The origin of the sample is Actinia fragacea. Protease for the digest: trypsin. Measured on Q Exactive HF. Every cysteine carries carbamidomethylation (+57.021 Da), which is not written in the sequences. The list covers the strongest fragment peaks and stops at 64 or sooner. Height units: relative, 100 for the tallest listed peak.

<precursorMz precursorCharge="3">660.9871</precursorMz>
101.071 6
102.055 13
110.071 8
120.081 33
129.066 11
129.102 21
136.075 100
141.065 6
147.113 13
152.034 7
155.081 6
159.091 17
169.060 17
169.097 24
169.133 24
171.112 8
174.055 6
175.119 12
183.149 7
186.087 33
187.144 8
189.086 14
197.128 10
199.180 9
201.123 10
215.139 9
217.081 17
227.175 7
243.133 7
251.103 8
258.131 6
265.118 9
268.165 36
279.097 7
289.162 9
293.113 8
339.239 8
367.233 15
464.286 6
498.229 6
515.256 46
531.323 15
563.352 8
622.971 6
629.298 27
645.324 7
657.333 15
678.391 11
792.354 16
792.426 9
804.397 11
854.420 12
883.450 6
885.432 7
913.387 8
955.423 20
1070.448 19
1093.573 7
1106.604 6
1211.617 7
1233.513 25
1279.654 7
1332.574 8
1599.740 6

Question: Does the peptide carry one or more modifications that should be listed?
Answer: No.

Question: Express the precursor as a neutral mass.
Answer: 1979.939 Da; that is (m/z − 1.00728) times 3.

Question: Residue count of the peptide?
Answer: Its length is 17 residues.

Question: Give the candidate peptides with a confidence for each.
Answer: GQPVPAVVYDYYNPENR (0.99)

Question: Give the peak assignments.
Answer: 101.071 Imm-Q, 102.055 Imm-E, 136.075 Imm-Y, 169.060 b2-NH3, 175.119 y1, 186.087 b2, 258.131 y4++, 268.165 int. VPA, 289.162 y2, 367.233 int. VPAV, 464.286 int. PVPAV, 498.229 y4-NH3, 515.256 y4, 563.352 int. PVPAVV, 629.298 y5, 645.324 int. PAVVYD, 792.354 y6, 955.423 y7, 1070.448 y8, 1233.513 y9, 1332.574 y10, 1599.740 y13

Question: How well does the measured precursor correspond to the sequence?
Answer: m/z (calc) = 660.9865; error = +0.9 ppm.

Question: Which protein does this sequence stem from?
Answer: CD109 antigen (LOC116299474, A0A6P8I7L3, Actinia tenebrosa), residues 1406 to 1422.

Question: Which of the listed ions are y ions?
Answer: y1, y2, y4, y5, y6, y7, y8, y9, y10 and y13.